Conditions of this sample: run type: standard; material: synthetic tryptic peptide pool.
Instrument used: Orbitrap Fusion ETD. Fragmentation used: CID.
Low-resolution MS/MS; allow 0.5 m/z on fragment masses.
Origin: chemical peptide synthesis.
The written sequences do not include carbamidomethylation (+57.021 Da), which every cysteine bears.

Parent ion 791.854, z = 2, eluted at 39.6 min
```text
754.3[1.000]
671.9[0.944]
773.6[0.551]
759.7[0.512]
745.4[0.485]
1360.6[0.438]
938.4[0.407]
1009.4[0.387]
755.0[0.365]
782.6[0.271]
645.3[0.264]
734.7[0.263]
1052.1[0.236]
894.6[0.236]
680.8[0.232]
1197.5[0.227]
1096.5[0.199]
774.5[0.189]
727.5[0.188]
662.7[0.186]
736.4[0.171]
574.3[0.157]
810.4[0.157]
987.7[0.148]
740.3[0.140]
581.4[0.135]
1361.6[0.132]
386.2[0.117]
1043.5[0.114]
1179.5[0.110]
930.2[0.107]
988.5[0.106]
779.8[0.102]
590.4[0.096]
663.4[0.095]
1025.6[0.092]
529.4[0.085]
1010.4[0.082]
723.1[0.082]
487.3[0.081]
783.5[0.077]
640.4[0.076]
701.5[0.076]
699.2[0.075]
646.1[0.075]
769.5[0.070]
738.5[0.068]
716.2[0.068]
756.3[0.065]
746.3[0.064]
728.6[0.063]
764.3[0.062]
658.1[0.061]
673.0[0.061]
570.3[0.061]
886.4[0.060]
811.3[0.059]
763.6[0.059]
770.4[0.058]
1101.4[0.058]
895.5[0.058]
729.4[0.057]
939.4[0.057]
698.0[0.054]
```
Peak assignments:
m/z 386.2: y3 +YFG
m/z 487.3: y4 +T
m/z 574.3: y5 +S
m/z 645.3: y6 +A
m/z 773.6: y7 +Q
m/z 886.4: y8 +L
m/z 810.4: b7
m/z 938.4: b8 +Q
m/z 1009.4: b9 +A
m/z 1096.5: b10 +S
m/z 1197.5: b11 +T
m/z 1360.6: b12 +Y
m/z 680.8: b12 2+
m/z 754.3: b13 2+ +F
m/z 756.3: y7-NH3
m/z 1179.5: b11-H2O
m/z 646.1: y6 isotope
m/z 774.5: y7 isotope
m/z 811.3: b7 isotope
m/z 939.4: b8 isotope
m/z 1010.4: b9 isotope
m/z 1361.6: b12 isotope
Match: HESLDDLQASTYFG (high, 99%)
Mods: none | Calculated mass: 1581.6947 Da | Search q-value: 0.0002 | Observed mass: 1581.693 Da | Cleavage: one end was not made by the enzyme | Order not fixed by the main ion series: H1-D6